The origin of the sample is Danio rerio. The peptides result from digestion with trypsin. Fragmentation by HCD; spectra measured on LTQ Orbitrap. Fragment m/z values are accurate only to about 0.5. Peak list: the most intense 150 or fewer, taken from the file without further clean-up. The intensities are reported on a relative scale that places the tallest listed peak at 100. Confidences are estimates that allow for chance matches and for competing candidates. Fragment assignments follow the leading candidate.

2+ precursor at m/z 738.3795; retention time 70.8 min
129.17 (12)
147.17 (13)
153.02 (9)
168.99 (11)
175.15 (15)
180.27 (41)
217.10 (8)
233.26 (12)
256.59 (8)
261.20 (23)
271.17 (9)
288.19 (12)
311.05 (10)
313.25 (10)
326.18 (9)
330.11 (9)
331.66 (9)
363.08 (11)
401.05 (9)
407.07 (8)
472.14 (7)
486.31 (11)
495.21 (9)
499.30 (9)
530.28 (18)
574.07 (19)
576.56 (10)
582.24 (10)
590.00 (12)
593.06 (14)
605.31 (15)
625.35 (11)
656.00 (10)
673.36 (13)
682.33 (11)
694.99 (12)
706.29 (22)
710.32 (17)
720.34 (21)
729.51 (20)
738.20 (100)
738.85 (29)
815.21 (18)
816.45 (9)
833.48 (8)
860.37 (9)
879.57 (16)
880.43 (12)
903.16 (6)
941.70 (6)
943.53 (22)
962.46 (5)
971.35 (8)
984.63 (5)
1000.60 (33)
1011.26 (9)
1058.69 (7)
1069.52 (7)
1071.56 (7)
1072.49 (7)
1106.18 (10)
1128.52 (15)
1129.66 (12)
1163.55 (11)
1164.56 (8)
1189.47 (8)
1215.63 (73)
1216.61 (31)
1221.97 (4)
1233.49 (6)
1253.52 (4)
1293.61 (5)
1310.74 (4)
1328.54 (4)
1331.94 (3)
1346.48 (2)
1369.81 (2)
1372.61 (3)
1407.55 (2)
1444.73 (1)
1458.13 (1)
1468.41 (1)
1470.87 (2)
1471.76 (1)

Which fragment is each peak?
y1 (175.15), y2 (288.19), y4 (530.28), y8 (943.53), y9 (1000.60), y10 (1071.56), y11 (1128.52), y12 (1215.63), b2 (261.20), b9 (833.48), y2-NH3 (271.17), y5-H2O (625.35), b3-H2O (330.11), a2 (233.26), b9-H2O or y7 (815.21), p-H2O++ (729.51), y11 isotope (1129.66), y12 isotope (1216.61)

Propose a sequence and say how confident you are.
- IM(ox)SGAGQGDILELR (confidence 0.99)

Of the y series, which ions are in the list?
y1, y2, y4, y8, y9, y10, y11 and y12.

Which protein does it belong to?
P-type phospholipid transporter (abca1b, E7F2Y6), residues 1922 to 1935.